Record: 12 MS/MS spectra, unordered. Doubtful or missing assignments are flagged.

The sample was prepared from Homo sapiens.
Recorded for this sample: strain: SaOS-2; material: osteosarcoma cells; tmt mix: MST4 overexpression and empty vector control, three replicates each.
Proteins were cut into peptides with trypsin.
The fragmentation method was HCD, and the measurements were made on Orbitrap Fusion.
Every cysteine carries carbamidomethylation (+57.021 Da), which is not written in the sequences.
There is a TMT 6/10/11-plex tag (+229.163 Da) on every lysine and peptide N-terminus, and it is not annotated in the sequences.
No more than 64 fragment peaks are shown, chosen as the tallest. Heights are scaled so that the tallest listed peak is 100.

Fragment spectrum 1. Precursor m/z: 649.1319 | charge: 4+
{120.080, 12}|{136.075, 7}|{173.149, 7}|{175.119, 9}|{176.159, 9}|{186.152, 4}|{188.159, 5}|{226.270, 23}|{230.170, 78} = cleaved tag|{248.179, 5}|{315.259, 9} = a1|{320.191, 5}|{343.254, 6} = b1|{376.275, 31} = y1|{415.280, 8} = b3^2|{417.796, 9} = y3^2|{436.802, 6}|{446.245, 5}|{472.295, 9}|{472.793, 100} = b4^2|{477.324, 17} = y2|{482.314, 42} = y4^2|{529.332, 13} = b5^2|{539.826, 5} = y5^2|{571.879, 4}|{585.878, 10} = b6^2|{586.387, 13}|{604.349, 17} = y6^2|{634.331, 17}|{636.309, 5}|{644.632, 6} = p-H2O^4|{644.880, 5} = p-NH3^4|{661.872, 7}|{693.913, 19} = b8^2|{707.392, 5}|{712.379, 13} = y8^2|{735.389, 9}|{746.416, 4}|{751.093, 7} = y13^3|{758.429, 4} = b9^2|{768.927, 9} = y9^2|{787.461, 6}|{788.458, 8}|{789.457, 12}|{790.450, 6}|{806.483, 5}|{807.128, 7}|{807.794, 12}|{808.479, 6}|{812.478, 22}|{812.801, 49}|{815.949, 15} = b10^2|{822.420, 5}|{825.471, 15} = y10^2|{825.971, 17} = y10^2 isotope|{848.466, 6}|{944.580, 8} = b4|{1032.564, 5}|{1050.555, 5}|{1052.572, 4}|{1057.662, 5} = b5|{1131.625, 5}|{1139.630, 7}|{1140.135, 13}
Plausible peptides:
#1 IKEDILTDEDEKTK (confidence 99%)

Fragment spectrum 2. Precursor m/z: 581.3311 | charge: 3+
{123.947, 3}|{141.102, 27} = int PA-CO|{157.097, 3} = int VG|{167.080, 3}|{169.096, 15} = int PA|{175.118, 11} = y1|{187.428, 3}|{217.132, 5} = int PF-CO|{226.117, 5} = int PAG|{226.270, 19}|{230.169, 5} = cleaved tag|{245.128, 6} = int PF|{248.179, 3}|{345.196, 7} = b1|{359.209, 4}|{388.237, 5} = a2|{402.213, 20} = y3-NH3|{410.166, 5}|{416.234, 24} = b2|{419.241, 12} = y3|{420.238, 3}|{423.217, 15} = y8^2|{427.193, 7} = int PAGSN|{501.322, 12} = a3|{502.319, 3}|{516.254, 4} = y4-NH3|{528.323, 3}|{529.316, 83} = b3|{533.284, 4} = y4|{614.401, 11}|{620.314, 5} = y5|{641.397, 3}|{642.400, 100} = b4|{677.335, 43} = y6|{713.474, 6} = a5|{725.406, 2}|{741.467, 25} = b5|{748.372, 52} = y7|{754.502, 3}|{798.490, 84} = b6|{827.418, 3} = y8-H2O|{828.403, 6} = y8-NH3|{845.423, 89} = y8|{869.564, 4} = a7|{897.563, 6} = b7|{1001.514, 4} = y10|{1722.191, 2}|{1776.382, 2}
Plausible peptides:
#1 DALLVGVPAGSNPFR (confidence 99%)

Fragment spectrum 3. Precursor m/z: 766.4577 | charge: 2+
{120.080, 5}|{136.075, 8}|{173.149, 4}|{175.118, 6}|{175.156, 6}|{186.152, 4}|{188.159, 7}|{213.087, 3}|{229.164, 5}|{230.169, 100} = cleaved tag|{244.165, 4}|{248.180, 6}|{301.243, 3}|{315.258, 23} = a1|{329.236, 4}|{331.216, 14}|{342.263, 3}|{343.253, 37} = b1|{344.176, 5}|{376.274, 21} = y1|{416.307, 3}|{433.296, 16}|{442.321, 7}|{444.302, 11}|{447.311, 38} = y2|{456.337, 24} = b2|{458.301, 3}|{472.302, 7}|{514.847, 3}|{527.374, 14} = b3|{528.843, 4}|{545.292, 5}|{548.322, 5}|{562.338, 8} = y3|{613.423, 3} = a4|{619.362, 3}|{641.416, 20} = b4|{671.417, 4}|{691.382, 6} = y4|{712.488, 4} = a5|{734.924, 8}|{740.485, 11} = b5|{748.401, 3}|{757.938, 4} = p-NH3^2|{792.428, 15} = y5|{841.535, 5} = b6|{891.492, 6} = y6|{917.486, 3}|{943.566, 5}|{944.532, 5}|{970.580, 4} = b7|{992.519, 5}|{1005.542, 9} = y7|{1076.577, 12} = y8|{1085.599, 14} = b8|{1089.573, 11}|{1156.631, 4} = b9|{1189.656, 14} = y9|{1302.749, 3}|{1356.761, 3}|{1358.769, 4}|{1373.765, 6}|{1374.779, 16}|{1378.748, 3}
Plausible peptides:
#1 ILANVTEDAK (confidence 99%)

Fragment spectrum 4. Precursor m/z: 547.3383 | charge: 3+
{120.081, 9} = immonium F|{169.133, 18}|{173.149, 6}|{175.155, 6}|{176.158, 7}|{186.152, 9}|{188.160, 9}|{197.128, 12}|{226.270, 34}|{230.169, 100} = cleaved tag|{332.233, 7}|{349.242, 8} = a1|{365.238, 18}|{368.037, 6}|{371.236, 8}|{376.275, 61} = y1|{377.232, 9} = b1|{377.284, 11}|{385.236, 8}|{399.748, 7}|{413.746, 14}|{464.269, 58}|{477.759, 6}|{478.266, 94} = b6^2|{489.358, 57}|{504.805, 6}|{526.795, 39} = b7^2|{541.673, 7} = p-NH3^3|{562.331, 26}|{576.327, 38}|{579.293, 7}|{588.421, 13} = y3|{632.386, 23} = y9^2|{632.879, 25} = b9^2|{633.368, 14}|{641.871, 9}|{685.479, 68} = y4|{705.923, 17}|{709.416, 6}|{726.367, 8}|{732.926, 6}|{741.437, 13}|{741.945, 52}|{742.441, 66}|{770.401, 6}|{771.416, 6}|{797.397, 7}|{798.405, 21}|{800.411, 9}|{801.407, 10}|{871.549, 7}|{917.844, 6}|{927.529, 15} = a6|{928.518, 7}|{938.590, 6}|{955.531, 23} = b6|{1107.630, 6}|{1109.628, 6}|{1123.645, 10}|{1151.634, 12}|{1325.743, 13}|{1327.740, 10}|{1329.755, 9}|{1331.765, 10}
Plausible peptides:
#1 FHGDRIPIVK (confidence 65%)
#2 FHGDRIPVIK (confidence 15%)

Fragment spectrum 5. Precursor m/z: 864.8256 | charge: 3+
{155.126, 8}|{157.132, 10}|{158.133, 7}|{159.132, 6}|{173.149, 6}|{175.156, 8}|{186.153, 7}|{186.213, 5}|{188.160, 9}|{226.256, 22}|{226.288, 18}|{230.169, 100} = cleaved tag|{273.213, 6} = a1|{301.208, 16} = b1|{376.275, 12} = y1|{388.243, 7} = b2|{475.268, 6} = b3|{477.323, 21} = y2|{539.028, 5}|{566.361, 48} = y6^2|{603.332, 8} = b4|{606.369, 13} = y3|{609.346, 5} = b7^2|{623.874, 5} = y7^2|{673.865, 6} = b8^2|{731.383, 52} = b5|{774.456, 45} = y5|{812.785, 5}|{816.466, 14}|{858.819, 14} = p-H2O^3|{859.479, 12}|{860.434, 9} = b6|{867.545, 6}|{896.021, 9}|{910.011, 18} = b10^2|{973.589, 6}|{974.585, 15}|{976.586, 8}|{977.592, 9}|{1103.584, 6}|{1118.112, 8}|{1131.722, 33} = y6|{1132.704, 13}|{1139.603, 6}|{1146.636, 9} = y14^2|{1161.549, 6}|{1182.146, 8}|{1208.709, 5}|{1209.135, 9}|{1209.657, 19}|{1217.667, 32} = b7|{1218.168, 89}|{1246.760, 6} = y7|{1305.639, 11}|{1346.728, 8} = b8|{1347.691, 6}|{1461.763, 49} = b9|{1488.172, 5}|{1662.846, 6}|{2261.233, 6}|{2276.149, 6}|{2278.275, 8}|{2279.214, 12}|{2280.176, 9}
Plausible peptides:
#1 ASSQQEKEDKPAETK (confidence 99%)

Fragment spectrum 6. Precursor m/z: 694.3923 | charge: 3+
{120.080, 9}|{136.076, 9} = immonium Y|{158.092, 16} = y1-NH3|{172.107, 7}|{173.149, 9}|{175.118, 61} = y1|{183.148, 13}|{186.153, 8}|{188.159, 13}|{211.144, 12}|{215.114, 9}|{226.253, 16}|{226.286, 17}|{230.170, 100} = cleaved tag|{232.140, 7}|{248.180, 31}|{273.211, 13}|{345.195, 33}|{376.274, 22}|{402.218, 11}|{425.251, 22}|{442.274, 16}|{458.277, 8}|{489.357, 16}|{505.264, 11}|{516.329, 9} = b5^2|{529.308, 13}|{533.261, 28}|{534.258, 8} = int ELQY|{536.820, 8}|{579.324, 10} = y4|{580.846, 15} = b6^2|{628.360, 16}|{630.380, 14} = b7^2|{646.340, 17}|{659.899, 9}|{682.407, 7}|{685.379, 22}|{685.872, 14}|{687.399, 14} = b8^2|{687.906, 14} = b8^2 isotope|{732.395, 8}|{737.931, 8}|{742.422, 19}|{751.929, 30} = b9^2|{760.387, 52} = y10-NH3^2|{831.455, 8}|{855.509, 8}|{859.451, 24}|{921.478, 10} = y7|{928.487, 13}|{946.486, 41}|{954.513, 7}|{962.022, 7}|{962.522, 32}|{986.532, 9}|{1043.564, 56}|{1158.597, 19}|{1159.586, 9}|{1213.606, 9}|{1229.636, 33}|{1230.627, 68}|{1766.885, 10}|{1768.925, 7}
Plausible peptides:
#1 TTLKEEVNELQYR (confidence 99%)

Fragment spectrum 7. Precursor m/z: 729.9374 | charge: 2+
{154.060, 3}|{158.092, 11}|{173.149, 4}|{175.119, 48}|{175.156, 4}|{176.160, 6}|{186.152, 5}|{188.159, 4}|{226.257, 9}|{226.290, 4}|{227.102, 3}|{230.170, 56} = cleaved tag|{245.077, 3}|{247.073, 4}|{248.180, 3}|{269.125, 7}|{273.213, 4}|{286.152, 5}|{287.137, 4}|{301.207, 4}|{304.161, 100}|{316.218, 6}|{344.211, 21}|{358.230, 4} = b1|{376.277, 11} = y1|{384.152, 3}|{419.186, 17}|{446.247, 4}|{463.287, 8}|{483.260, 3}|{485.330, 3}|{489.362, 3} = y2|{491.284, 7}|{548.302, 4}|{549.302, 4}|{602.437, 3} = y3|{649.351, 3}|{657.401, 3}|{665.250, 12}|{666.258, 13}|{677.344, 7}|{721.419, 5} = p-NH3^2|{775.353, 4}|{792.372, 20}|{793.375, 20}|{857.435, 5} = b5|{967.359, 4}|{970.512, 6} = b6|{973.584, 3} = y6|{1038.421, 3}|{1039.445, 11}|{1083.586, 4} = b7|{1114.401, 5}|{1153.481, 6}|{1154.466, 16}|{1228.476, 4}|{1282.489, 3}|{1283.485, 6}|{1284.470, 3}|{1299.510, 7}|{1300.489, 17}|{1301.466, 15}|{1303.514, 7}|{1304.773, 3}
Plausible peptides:
#1 QQNEQLIK (confidence 90%)

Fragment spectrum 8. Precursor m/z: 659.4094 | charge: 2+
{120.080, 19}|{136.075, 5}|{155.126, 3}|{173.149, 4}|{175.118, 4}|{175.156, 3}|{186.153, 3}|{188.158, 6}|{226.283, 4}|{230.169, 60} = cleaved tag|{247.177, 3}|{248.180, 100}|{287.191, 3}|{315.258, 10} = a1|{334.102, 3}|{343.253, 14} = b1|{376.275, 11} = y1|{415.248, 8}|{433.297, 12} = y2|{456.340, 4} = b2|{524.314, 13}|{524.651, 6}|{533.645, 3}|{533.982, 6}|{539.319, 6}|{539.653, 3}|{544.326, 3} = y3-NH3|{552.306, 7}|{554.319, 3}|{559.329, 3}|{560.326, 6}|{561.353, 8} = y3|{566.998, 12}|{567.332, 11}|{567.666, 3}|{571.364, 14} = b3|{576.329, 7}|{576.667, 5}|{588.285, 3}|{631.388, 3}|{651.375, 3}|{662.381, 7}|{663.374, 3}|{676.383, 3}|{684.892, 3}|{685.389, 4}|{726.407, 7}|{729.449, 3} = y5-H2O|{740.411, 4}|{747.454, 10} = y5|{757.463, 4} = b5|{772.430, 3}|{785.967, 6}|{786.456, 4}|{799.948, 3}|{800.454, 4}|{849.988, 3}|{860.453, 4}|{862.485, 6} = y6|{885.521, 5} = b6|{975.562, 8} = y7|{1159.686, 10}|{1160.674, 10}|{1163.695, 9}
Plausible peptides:
#1 ILDSVQGK (confidence 99%)

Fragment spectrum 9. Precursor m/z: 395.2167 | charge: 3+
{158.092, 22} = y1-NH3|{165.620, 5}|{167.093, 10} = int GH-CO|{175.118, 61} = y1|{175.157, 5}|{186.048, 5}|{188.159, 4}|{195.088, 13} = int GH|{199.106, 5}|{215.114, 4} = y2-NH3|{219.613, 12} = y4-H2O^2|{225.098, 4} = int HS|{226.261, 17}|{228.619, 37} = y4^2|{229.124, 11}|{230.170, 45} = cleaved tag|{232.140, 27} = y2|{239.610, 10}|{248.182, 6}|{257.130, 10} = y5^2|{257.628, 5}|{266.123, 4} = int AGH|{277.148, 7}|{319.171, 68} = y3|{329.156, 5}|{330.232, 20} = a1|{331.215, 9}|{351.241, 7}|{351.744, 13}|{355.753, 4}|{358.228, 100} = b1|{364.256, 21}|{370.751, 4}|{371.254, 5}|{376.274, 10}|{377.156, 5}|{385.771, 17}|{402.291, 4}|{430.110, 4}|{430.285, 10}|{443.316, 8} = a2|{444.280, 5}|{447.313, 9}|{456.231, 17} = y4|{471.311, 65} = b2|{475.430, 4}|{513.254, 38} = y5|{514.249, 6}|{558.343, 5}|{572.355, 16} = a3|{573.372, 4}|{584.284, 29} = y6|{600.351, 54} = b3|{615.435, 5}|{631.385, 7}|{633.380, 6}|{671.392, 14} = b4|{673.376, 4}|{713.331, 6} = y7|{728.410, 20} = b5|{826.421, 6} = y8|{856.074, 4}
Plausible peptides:
#1 QLEAGHSGR (confidence 99%)

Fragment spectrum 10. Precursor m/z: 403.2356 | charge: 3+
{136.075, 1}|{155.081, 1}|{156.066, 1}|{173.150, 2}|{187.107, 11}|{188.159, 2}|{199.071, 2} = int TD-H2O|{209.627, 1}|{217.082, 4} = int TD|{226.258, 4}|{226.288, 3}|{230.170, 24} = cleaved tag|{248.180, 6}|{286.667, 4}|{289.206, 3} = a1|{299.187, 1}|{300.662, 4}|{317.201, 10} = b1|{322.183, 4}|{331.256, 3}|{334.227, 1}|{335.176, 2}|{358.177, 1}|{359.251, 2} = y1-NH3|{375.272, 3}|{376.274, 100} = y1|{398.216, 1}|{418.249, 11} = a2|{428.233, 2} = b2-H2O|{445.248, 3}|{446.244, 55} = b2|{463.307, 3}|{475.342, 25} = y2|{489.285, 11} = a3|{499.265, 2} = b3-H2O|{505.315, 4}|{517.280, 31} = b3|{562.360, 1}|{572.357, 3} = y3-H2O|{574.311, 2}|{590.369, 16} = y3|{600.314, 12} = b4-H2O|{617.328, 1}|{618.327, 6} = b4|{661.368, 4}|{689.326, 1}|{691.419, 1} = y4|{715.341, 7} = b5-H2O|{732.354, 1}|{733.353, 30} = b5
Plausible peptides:
#1 SEATDVK (confidence 99%)

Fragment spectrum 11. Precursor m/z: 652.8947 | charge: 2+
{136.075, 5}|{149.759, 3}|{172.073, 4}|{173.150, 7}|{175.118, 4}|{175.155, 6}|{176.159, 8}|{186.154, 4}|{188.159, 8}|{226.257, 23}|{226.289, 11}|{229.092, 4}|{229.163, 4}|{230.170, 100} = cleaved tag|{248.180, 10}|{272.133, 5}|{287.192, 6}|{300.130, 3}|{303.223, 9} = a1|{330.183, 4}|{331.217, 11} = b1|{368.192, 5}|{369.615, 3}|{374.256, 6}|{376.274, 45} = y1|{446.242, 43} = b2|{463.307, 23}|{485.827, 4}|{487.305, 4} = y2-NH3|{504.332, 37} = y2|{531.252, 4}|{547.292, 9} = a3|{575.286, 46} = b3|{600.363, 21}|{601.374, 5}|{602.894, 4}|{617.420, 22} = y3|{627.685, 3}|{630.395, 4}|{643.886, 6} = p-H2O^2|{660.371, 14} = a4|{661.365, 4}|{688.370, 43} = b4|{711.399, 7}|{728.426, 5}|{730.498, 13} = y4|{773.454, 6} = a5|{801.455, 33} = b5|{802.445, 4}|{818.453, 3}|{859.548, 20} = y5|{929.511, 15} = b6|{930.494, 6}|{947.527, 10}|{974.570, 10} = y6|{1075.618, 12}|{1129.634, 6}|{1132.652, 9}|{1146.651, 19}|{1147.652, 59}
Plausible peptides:
#1 TDELIQK (confidence 99%)

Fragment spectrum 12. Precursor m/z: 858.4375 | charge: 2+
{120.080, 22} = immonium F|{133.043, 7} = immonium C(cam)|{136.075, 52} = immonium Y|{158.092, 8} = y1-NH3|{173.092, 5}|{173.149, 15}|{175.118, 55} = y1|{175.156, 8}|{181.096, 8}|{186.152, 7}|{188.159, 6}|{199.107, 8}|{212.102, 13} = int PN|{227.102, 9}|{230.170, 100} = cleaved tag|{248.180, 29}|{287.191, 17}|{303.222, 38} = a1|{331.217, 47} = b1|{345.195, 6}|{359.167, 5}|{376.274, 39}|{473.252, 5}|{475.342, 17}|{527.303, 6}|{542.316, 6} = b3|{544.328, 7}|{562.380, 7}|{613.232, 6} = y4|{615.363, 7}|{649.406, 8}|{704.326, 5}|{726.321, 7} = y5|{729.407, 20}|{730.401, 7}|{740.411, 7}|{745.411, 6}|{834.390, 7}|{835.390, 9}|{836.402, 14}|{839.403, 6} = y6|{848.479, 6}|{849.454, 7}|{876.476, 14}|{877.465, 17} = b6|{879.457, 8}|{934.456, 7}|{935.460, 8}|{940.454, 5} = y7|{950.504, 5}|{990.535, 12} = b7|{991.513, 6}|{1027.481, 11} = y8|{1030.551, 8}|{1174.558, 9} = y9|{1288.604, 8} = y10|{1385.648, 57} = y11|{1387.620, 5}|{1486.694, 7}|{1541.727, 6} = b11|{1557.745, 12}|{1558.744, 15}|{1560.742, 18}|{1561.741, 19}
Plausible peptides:
#1 TPNFSTLLCYDR (confidence 99%)